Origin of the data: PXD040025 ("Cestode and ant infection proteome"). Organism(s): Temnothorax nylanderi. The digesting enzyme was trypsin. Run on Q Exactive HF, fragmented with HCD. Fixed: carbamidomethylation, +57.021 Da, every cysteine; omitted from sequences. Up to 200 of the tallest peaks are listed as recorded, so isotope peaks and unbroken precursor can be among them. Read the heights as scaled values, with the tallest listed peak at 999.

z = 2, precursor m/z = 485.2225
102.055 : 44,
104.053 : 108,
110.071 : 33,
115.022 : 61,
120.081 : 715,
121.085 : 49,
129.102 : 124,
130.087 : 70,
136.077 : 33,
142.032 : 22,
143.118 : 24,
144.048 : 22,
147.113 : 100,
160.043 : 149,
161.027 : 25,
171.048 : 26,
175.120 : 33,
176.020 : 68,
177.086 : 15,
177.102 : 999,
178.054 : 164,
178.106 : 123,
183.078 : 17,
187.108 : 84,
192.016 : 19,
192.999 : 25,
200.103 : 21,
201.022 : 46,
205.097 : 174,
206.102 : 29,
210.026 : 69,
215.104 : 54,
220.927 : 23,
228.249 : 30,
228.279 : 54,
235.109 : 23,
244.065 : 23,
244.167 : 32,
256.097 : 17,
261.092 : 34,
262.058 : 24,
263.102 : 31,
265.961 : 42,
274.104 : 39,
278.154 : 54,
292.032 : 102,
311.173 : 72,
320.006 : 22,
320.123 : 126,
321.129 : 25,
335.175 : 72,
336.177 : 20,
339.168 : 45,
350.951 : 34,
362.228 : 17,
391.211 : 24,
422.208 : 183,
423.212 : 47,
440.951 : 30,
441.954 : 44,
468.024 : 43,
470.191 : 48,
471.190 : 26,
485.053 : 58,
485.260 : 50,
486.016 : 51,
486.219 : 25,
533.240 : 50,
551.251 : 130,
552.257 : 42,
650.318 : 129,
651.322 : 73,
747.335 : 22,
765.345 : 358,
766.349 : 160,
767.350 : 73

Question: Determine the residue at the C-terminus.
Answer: K, lysine.

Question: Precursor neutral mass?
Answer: 968.430 Da; that is (m/z − 1.00728) times 2.

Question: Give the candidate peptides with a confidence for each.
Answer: GFDVESGMK
Confidence in the match: firm, 99%

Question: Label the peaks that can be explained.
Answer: Imm-E at 102.055; Imm-M at 104.053; Imm-F at 120.081; Imm-F isotope at 121.085; y1-H2O at 129.102; y1-NH3 at 130.087; y1 at 147.113; a2 at 177.102; a2 isotope at 178.106; internal DV-CO at 187.108; b2 at 205.097; b2 isotope at 206.102; internal DV at 215.104; internal FD-CO at 235.109; internal FD at 263.102; internal ESG at 274.104; y2 at 278.154; b3 at 320.123; b3 isotope at 321.129; y3 at 335.175; y3 isotope at 336.177; y4 at 422.208; y4 isotope at 423.212; y5-H2O at 533.240; y5 at 551.251; y5 isotope at 552.257; y6 at 650.318; y6 isotope at 651.322; y7-H2O at 747.335; y7 at 765.345; y7 isotope at 766.349; y7 2nd isotope at 767.350